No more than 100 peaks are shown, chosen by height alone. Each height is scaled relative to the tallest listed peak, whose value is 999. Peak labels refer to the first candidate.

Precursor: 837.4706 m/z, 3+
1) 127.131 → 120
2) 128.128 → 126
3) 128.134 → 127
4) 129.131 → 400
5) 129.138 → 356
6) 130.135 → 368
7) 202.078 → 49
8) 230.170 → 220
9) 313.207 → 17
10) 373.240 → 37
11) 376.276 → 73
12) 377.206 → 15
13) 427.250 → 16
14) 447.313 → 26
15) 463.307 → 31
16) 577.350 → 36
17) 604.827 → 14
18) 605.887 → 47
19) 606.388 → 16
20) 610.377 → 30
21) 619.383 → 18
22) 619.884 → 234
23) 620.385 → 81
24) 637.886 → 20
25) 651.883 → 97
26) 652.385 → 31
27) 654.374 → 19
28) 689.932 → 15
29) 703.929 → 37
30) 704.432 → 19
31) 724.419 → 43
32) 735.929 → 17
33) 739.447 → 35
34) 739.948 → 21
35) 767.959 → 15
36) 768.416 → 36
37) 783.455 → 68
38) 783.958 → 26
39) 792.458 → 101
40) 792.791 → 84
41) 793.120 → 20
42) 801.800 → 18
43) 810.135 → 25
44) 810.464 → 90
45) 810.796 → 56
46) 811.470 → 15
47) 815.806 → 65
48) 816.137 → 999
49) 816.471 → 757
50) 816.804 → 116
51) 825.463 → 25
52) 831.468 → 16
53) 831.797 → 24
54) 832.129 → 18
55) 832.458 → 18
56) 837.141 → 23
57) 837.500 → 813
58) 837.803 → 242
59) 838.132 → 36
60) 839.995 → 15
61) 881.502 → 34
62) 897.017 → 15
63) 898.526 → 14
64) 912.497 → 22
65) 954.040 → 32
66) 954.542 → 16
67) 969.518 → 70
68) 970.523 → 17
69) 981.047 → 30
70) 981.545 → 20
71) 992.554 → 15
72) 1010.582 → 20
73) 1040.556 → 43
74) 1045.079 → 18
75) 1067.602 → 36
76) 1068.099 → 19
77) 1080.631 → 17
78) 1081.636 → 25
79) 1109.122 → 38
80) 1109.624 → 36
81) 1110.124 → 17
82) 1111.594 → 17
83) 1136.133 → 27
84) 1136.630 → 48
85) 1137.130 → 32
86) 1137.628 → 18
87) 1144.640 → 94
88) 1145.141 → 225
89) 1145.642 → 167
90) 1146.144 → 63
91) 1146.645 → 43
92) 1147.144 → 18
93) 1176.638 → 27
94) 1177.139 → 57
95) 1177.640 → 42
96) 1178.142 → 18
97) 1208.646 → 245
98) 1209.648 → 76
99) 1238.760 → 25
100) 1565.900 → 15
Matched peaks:
  376.28 y1
  463.31 y2
  577.35 y3
  724.42 y4
  825.46 y5
  912.50 y6
  969.52 y7
  1040.56 y8
  1111.59 y9
  1208.65 y10
  604.83 y10^2
  1565.90 y11
  783.46 y11^2
  840.00 y12^2
  897.02 y13^2
  954.04 y14^2
  1010.58 y15^2
  1067.60 y16^2
  377.21 b1
  651.88 b7^2
  735.93 b9^2
  427.25 b2-64
  654.37 b4-64
  768.42 b5-64
  881.50 b6-64
  1238.76 b7-64
  816.14 precursor-64^3
  831.47 precursor-18^3
  230.17 whole tag
  127.13 tag reporter
  128.13 tag reporter
  128.13 tag reporter
  129.13 tag reporter
  129.14 tag reporter
  130.14 tag reporter
  652.39 b7^2 isotope
  783.96 y11^2 isotope
  816.47 precursor-64^3 isotope
  816.80 precursor-64^3 2nd isotope
  831.80 precursor-18^3 isotope
  832.13 precursor-18^3 2nd isotope
  832.46 precursor-18^3 3rd isotope
  954.54 y14^2 isotope
  970.52 y7 isotope
  1068.10 y16^2 isotope
  1209.65 y10 isotope
Best hit: (+229.16)-M(+15.99)NLNNIK(+229.16)PAAGSTFNSK(+229.16) - almost certain, 99%
Mods: a TMT 6/10/11-plex tag on the N-terminus, oxidation on M1, a TMT 6/10/11-plex tag on K7 and a TMT 6/10/11-plex tag on K17; Molecular formula: C101[13C]12H187N26[15N]3O32S; Theoretical neutral mass: 2509.3931 Da; Mass error: -1.3 ppm; Share of listed intensity explained: 59%; Bonds covered: 16 of 16; Observed mass: 2509.390 Da

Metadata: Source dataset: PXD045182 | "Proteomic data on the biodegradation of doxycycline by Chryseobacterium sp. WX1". The sample under study is from Chryseobacterium sp. P567. Conditions of this sample: strain: WX1; material: cells; time: 24 h; medium: doxycycline degradation medium. The protease used was trypsin. Instrument = Orbitrap Exploris 480; fragmentation = HCD.